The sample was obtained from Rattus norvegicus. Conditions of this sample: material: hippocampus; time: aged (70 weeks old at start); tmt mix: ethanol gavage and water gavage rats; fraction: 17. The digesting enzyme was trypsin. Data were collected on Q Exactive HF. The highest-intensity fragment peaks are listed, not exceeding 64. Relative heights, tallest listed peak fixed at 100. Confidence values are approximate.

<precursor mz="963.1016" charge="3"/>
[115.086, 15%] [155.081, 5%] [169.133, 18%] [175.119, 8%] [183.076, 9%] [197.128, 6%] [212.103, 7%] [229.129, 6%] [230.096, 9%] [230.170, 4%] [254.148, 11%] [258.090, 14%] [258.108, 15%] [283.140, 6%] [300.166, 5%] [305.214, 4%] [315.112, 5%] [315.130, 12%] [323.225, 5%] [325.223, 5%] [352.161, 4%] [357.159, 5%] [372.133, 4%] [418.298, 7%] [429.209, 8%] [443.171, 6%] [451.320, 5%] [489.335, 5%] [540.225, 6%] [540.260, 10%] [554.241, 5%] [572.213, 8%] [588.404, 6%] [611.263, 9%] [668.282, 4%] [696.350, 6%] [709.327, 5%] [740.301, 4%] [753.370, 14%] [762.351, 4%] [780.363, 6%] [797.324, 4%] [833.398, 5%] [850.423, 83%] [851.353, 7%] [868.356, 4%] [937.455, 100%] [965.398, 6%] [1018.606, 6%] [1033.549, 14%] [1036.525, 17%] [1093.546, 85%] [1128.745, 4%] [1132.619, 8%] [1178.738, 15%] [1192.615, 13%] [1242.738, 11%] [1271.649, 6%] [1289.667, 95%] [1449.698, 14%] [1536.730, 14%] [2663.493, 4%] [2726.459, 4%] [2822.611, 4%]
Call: [Acetyl]-SAGGPC[Carbamidomethyl]PAGAGSGPGGASC[Carbamidomethyl]PVGVSPGGVSMFR [0.99]
Formula: C119H187N37O41S3
Monoisotopic mass: 2886.2847 Da
Precursor error: -0.6 ppm
Intensity explained: 75%
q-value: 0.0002
Organism: Rattus norvegicus
Precursor neutral mass: 2886.283 Da
Stretches of unproven order: S1-G3, P5-C6, P7-A8, G11-A17, G27-V28, S29-F31
Assignments: 155.081 int(GP); 169.133 int(PV-CO); 175.119 y1; 183.076 b2-H2O; 197.128 int(PV); 212.103 int(GGP); 230.096 int(PC[Carbamidomethyl]-CO); 254.148 int(PVG); 258.090 int(PC[Carbamidomethyl]); 258.108 b3; 283.140 int(AGGP); 315.112 int(GPC[Carbamidomethyl]); 315.130 b4; 357.159 int(C[Carbamidomethyl]PV); 372.133 int(GGPC[Carbamidomethyl]); 540.260 y4; 554.241 int(PC[Carbamidomethyl]PAGA); 572.213 b6; 696.350 y6; 740.301 b8; 753.370 y7; 797.324 b9; 833.398 y8-NH3; 850.423 y8; 868.356 b10; 937.455 y9; 1036.525 y10; 1093.546 y11; 1192.615 y12; 1271.649 y13-H2O; 1289.667 y13; 1449.698 y14; 1536.730 y15